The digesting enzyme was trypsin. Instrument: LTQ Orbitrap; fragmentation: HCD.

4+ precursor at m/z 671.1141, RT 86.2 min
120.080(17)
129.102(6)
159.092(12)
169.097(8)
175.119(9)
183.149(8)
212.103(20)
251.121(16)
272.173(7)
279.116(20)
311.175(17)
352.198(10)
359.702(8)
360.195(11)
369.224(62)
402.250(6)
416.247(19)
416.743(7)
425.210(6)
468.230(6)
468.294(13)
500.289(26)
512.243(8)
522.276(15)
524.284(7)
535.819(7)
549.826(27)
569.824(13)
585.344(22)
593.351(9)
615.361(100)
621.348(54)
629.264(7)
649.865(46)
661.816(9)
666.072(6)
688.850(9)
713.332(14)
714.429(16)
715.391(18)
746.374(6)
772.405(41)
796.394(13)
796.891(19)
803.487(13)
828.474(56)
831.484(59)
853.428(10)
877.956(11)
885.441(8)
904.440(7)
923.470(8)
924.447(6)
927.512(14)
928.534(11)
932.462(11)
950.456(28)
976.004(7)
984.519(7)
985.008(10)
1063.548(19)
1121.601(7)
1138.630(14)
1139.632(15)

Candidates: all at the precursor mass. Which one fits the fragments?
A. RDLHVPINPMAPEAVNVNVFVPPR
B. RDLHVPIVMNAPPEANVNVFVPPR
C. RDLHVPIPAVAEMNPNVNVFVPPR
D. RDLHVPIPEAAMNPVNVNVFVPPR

Answer: C
Match counts for b and y ions: 15 for A, 15 for B, 24 for C and 16 for D.

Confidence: near certain, 99%
Fragment matches:
m/z 615.361: y5
m/z 369.224: y3
m/z 831.484: b7
m/z 828.474: y7
m/z 621.348: b5
m/z 649.865: b12++
m/z 772.405: b14++
m/z 549.826: b10++
m/z 500.289: b9++
m/z 585.344: b11++
m/z 212.103: internal NP
m/z 416.247: b7++
m/z 715.391: b13++
m/z 311.175: b5++
m/z 120.080: imm(F)
m/z 714.429: y6
m/z 1139.632: y10 M+1
m/z 522.276: b4
m/z 1138.630: y10
m/z 569.824: y10++
m/z 468.294: y4
m/z 803.487: a7
m/z 877.956: b16++
m/z 928.534: b8
m/z 352.198: y3-NH3
m/z 175.119: y1
m/z 593.351: a5
m/z 169.097: internal PA
m/z 359.702: b6++
m/z 984.519: b18++
m/z 272.173: y2
m/z 1121.601: y10-NH3
m/z 976.004: b18-NH3++
m/z 524.284: internal PNVNV